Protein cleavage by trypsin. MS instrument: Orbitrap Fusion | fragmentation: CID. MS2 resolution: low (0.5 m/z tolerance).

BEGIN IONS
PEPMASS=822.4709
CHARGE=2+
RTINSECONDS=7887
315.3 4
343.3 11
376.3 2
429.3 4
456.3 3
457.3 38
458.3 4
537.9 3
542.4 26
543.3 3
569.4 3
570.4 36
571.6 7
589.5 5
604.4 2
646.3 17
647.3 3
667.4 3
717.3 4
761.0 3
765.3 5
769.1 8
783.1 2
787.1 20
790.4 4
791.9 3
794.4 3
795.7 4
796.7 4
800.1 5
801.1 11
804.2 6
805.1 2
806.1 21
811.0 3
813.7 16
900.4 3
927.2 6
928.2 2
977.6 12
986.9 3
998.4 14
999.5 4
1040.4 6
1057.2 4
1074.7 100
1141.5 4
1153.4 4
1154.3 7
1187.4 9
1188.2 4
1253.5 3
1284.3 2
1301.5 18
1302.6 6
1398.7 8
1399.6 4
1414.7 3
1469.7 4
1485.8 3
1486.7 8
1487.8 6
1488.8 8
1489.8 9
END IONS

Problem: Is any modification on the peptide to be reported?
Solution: Modified: yes (a TMT 6/10/11-plex tag on the N-terminus).

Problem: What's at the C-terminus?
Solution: R (arginine).

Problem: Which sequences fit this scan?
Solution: (tmt)-LNLPPYLTQEAR
Est. probability: 0.99

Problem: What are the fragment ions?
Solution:
y5: 604.4
y6: 717.3
y8: 977.6
y9: 1074.7
y9 2+: 537.9
y10: 1187.4
y11: 1301.5
b1: 343.3
b2: 457.3
b3: 570.4
b4: 667.4
b8: 1141.5
b10: 1398.7
b11: 1469.7
a1: 315.3
a2: 429.3
a3: 542.4
p-H2O 2+: 813.7
b2 13C: 458.3
y10 13C: 1188.2
y11 13C: 1302.6
b10 13C: 1399.6

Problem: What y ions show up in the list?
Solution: y5, y6, y8, y9, y10 and y11.

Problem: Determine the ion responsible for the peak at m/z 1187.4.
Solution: m/z 1187.4 is identified as y10, representing the last 10 residues (LPPYLTQEAR), charge 1+.